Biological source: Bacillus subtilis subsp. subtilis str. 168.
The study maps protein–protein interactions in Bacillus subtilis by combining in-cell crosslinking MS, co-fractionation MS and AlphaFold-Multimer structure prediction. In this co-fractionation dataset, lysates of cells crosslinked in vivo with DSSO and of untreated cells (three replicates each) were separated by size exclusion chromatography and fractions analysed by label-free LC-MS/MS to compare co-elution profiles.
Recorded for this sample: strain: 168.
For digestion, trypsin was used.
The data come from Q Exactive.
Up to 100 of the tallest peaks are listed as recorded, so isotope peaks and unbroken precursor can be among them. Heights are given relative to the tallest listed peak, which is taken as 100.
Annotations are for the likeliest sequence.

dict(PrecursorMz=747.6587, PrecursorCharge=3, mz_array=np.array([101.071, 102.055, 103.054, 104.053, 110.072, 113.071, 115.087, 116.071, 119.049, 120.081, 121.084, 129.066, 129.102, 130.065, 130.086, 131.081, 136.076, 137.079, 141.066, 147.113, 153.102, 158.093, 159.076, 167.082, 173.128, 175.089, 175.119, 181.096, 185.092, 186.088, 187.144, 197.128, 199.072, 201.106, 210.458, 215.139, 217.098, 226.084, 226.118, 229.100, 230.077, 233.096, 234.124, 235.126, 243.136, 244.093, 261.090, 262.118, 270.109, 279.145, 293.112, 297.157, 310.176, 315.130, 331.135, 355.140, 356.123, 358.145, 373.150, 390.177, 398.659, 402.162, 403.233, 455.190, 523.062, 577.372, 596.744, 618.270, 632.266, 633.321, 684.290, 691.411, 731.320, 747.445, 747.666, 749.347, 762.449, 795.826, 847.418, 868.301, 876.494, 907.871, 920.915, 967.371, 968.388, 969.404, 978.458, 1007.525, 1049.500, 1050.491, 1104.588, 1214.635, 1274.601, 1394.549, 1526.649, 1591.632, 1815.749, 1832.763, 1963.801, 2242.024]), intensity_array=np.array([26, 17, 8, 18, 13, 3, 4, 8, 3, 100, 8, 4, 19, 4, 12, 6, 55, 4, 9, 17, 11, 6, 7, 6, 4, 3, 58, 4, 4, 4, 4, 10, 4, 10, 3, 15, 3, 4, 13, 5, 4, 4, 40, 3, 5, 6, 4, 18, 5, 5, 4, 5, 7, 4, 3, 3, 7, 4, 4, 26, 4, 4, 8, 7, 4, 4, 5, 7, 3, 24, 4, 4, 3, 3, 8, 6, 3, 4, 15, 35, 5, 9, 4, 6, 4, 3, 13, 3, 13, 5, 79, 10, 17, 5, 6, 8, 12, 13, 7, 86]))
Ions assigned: imm(Q) (101.071) | imm(E) (102.055) | imm(M) (104.053) | a2 (131.081) | b2-18 (141.066) | y1-17 (158.093) | b2 (159.076) | y1 (175.119) | b3-18 (270.109) | internal-PQA (297.157) | internal-ENA (315.130) | b4 (402.162) | y3 (403.233) | b5-18 (455.190) | y5 (633.321) | y6-17 (731.320) | precursor^3+ (747.666) | y7 (847.418) | b8 (868.301) | b9 (967.371) | y8 (978.458) | y9 (1049.500) | y11 (1274.601) | b13 (1394.549) | y13 (1526.649) | b15-17 (1591.632)
Peptide matches:
- ASENAEIDVPQAMVDTELDR and a calcium ion in place of two protons (+37.947 Da), position not fixed by the fragments (90%)
Organism: Bacillus subtilis
Measured neutral mass: 2239.954 Da